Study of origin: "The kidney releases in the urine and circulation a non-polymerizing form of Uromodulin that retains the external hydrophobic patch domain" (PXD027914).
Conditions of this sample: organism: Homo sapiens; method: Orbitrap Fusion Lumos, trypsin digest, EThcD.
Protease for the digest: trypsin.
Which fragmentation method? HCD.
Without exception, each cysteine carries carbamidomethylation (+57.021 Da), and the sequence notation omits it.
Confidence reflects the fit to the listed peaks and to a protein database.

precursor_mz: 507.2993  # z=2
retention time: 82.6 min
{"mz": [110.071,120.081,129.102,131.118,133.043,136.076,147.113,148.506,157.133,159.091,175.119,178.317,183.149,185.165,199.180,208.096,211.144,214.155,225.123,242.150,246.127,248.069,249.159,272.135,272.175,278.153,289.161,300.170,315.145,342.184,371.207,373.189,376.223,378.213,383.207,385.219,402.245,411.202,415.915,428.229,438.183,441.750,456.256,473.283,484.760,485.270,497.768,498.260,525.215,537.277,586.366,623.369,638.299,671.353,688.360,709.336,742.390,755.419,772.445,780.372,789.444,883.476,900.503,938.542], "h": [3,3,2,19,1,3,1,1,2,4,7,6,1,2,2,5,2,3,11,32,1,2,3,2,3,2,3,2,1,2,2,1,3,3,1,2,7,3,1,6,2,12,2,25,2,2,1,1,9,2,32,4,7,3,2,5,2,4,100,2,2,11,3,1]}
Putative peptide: LQWLALNR, 0.99
PTMs: none; Chemical formula: C47H76N14O11; Precursor mass error: +2.2 ppm; Share of listed intensity explained: 68%; Bond coverage: 7 of 7; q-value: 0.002; Neutral mass: 1012.584 Da; Termini: one end was not made by the enzyme
Explained peaks: imm W at 159.09 | y1 at 175.12 | a2 at 214.16 | b2-NH3 at 225.12 | b2 at 242.15 | y2-NH3 at 272.14 | int(WL-CO) at 272.18 | y2 at 289.16 | int(WL) at 300.17 | int(QW) at 315.15 | int(WLA) at 371.21 | y6-NH3(2+) at 378.21 | y3-NH3 at 385.22 | y3 at 402.25 | b3-NH3 at 411.20 | b3 at 428.23 | y4-NH3 at 456.26 | y4 at 473.28 | y5 at 586.37 | y6-NH3 at 755.42 | y6 at 772.45 | y7-NH3 at 883.48 | y7 at 900.50